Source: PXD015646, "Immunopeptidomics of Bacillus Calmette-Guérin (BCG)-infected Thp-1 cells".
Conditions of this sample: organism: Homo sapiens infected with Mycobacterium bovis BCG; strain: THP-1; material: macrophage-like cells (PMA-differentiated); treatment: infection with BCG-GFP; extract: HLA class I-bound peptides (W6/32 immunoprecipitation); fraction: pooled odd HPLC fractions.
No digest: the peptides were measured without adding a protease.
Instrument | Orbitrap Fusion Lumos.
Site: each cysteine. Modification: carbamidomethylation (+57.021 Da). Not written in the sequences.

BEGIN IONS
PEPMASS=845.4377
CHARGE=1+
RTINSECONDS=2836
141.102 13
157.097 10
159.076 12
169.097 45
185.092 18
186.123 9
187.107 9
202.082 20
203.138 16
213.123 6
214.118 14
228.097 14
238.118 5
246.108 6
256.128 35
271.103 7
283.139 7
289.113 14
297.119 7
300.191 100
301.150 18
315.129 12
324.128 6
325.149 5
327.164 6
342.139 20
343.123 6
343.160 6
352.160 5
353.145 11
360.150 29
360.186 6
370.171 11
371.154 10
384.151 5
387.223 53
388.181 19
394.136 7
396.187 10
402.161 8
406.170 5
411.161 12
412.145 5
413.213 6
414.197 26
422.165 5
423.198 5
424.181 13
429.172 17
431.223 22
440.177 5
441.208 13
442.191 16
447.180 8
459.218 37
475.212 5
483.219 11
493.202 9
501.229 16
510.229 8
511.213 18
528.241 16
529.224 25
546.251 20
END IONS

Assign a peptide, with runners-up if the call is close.
ASSNVSPAL (prob. 99%)

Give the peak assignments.
159.076 b2 | 203.138 y2 | 238.118 internal SPA-H2O | 246.108 b3 | 256.128 internal SPA | 271.103 internal SSN-H2O | 283.139 internal SNV-H2O | 289.113 internal SSN | 300.191 y3 | 301.150 internal SNV | 342.139 b4-H2O | 343.123 b4-NH3 | 360.150 b4 | 387.223 y4 | 388.181 internal SSNV | 431.223 a5 | 441.208 b5-H2O | 442.191 b5-NH3 | 459.218 b5 | 528.241 b6-H2O | 529.224 b6-NH3 | 546.251 b6

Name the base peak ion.
The peak at m/z 300.191 belongs to y3, i.e. the last 3 residues (PAL), charge 1+.

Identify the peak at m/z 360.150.
The peak at m/z 360.150 is assigned to b4, which represents the first 4 residues (ASSN), charge 1+.

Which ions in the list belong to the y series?
y2, y3 and y4.

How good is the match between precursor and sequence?
Error in ppm: +1.6 (calculated m/z 845.4363).